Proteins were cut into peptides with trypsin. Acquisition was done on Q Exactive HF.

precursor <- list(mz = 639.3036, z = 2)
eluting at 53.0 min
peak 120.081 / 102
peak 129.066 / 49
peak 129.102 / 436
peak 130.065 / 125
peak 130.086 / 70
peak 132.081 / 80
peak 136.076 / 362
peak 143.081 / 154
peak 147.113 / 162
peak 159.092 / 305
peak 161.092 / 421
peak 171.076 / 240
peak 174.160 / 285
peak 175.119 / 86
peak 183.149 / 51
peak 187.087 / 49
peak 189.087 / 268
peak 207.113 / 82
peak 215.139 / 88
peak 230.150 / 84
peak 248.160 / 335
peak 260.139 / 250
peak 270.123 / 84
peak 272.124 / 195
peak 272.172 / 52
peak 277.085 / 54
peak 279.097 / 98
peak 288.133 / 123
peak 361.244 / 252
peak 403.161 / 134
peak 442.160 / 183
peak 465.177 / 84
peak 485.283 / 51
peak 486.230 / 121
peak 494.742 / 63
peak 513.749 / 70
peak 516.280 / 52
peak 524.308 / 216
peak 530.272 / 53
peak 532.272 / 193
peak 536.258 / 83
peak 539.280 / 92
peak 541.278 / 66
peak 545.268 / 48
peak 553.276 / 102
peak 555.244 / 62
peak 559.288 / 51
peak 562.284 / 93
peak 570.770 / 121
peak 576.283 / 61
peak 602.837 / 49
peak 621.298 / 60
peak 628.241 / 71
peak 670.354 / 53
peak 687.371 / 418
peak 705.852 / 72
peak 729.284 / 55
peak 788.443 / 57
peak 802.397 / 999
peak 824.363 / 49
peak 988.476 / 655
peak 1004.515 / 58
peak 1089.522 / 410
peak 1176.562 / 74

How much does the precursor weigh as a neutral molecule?
The expression (m/z − 1.00728) × 2 evaluates to 1276.593 Da.

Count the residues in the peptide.
It has 10 residues.

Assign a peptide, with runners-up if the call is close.
1. TSTWDYYITK - 99%

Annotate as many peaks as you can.
129.102 y1-H2O, 130.086 y1-NH3, 136.076 Imm-Y, 147.113 y1, 159.092 Imm-W, 161.092 a2, 171.076 b2-H2O, 189.087 b2, 215.139 internal IT, 230.150 y2-H2O, 248.160 y2, 260.139 internal TW-CO, 270.123 internal TW-H2O, 272.124 b3-H2O, 279.097 internal DY, 288.133 internal TW, 361.244 y3, 403.161 internal TWD, 442.160 internal DYY, 465.177 internal WDY, 486.230 y7-NH3²⁺, 494.742 y7²⁺, 524.308 y4, 536.258 y8-H2O²⁺, 545.268 y8²⁺, 555.244 internal DYYI, 628.241 internal WDYY, 687.371 y5, 802.397 y6, 988.476 y7, 1089.522 y8, 1176.562 y9

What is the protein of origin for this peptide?
Chitin binding protein (Lp19_3099, A0A0G9FH93, Lactiplantibacillus plantarum), residues 123 to 132 (other genes whose proteins hold it: 1).

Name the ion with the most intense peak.
The ion at m/z 802.397 is y6, corresponding to the last 6 residues (DYYITK), charge 1+.

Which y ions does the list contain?
y1, y2, y3, y4, y5, y6, y7, y8 and y9.

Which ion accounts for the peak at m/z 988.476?
The signal at m/z 988.476 is annotated y7: the last 7 residues (WDYYITK), charge 1+.